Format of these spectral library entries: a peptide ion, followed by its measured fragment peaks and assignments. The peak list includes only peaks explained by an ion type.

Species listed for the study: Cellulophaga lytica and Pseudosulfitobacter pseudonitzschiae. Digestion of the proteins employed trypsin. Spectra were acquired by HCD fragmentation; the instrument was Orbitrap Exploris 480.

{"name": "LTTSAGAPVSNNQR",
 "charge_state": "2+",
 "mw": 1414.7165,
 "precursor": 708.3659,
 "productMz": [175.120, 187.144, 197.129, 215.140, 407.713, 618.298, 797.399, 814.418, 942.475, 1013.522, 1100.554, 1201.595],
 "rel_int": [4, 5, 7, 8, 6, 11, 5, 100, 45, 19, 12, 8],
 "ann": ["y1", "a2", "b2-H2O", "b2", "y7++", "y5", "y7-NH3", "y7", "y9", "y10", "y11", "y12"]}
Reliability: 0.99

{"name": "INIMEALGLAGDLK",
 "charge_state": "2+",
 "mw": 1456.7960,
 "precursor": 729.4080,
 "productMz": [129.103, 147.113, 200.139, 211.108, 217.137, 228.134, 244.094, 245.132, 260.197, 261.092, 313.225, 332.128, 341.219, 359.174, 374.174, 375.224, 432.246, 445.213, 472.257, 488.217, 503.283, 616.367, 655.317, 672.336, 673.389, 786.474, 842.445, 857.509, 968.547, 986.553, 1117.592, 1230.675, 1344.728],
 "rel_int": [3, 3, 15, 9, 5, 100, 2, 4, 12, 4, 3, 6, 35, 4, 3, 3, 13, 5, 2, 6, 18, 9, 3, 6, 55, 32, 3, 42, 6, 58, 69, 32, 8],
 "ann": ["y1-H2O", "y1", "a2", "b2-NH3", "int IM-CO", "b2", "int AGD", "int IM", "y2", "int ME", "a3", "int MEA", "b3", "int NIM", "int IME", "y3", "y4", "int IMEA", "b4", "int NIME", "y5", "y6", "b6-NH3", "b6", "y7", "y8", "b8", "y9", "y10-H2O", "y10", "y11", "y12", "y13"]}
Reliability: 0.99

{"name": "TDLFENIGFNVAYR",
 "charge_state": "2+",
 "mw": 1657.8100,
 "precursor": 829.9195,
 "productMz": [120.081, 175.119, 189.088, 200.140, 217.082, 228.135, 233.165, 249.124, 261.159, 277.117, 302.173, 312.155, 330.166, 338.184, 390.205, 391.161, 409.220, 449.240, 459.222, 477.236, 504.243, 508.286, 578.280, 588.269, 606.280, 622.331, 703.293, 720.313, 769.402, 809.399, 816.381, 826.421, 833.406, 939.505, 1036.525, 1053.550, 1165.569, 1182.591, 1329.655],
 "rel_int": [9, 7, 3, 2, 20, 2, 5, 3, 5, 7, 3, 2, 35, 7, 3, 6, 10, 5, 4, 7, 4, 5, 2, 3, 5, 11, 5, 6, 12, 2, 3, 100, 5, 23, 3, 35, 7, 33, 18],
 "ann": ["imm F", "y1", "a2", "int NI-CO", "b2", "int NI", "int LF-CO", "int FE-CO", "int LF", "int FE", "a3", "b3-H2O", "b3", "y2", "int LFE", "int FEN", "y3", "a4", "b4-H2O", "b4", "int LFEN", "y4", "a5", "b5-H2O", "b5", "y5", "b6-NH3", "b6", "y6", "y7-NH3", "b7-NH3", "y7", "b7", "y8", "y9-NH3", "y9", "y10-NH3", "y10", "y11"]}
Reliability: 0.90

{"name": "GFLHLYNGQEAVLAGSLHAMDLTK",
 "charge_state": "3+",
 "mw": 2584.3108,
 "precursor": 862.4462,
 "productMz": [102.055, 110.071, 129.102, 130.086, 136.076, 147.113, 248.161, 361.245, 427.245, 455.240, 507.249, 515.760, 536.775, 540.331, 568.330, 571.768, 580.280, 615.799, 616.301, 628.838, 629.338, 665.335, 665.835, 678.354, 731.388, 815.408, 845.434, 928.486, 1015.522, 1030.514, 1072.546, 1143.583, 1159.555, 1160.551, 1230.593, 1256.667, 1329.656, 1330.662, 1355.736, 1356.734],
 "rel_int": [13, 49, 51, 16, 16, 31, 24, 20, 21, 42, 14, 18, 14, 18, 41, 26, 65, 52, 60, 25, 27, 14, 21, 44, 26, 49, 21, 25, 22, 25, 100, 90, 19, 19, 51, 67, 34, 37, 16, 17],
 "ann": ["imm E", "imm H", "y1-H2O", "y1-NH3", "imm Y", "y1", "y2", "y3", "a4", "b4", "b9-NH3++", "b9++", "y10++", "a5", "b5", "b10-NH3++", "b10++", "b11++", "b11++ 13C", "y12++", "y12++ 13C", "b12++", "b12++ 13C", "y6", "b6", "y7", "b7", "y8", "y9", "b9", "y10", "y11", "b10", "b10 13C", "b11", "y12", "b12", "b12 13C", "y13", "y13 13C"]}
Reliability: 0.99

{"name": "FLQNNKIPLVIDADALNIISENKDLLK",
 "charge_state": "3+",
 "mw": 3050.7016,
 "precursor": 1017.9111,
 "productMz": [120.081, 129.102, 130.086, 147.113, 211.144, 228.135, 233.165, 260.199, 310.213, 373.282, 389.218, 415.183, 423.298, 486.225, 488.307, 538.322, 584.347, 600.290, 617.302, 640.891, 643.870, 698.401, 728.375, 730.450, 733.927, 735.927, 745.398, 791.436, 826.951, 827.457, 841.467, 842.459, 858.486, 931.196, 946.520, 997.054, 1012.237, 1012.567, 1059.606, 1068.615, 1097.627, 1154.158, 1167.693, 1172.694, 1269.690, 1286.723, 1399.818, 1453.798, 1585.892],
 "rel_int": [18, 31, 10, 21, 13, 12, 13, 11, 18, 13, 12, 16, 12, 10, 14, 12, 28, 14, 13, 12, 16, 13, 15, 14, 13, 11, 19, 33, 17, 19, 25, 10, 100, 11, 64, 14, 12, 36, 84, 20, 57, 21, 28, 30, 14, 53, 21, 10, 10],
 "ann": ["imm F", "y1-H2O", "y1-NH3", "y1", "int IP", "int LN", "a2", "y2", "int PLV", "y3", "b3", "int IDAD", "int IPLV", "b4-NH3", "y4", "int PLVID", "b10++", "b5-NH3", "b5", "b11++", "y11++", "b12++", "b6-NH3", "y6", "b13++", "y13++", "b6", "b14++", "b15++", "b15++ 13C", "b7-NH3", "y7-NH3", "b7", "y25+++", "y8", "b18++", "parent-NH3+++", "parent-NH3+++ 13C", "y9", "b9", "y20++", "y21++", "b10", "y10", "y11-NH3", "y11", "y12", "y13-NH3", "y14"]}
Reliability: 0.99